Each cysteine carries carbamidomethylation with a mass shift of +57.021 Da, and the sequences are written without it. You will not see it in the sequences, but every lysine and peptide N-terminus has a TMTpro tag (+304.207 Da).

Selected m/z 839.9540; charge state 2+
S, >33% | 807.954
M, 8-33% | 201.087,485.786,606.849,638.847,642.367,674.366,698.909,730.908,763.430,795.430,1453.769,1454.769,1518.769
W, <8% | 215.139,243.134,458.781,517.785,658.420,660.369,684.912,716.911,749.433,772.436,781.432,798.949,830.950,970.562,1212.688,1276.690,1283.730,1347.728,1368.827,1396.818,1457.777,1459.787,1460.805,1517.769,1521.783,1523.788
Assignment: TIRPM[Oxidation]DIEAIEA, 70%
Fragment annotation: 201.087 -> y2-H2O; 517.785 -> b6(2+); 638.847 -> b8(2+); 658.420 -> b3-NH3; 674.366 -> b9(2+); 730.908 -> b10(2+); 795.430 -> b11(2+); 807.954 -> precursor-CH4SO(2+); 830.950 -> precursor-H2O(2+); 970.562 -> b6-CH4SO; 1212.688 -> b8-CH4SO; 1276.690 -> b8; 1283.730 -> b9-CH4SO; 1347.728 -> b9; 1396.818 -> b10-CH4SO; 1460.805 -> b10

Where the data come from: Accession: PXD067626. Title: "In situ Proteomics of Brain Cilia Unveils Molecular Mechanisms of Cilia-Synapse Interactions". The sample was taken from Mus musculus. Experimental condition: extract: streptavidin-enriched biotinylated proteins; fraction: fraction 2. Proteolytic enzyme: trypsin. Fragmentation mode: HCD.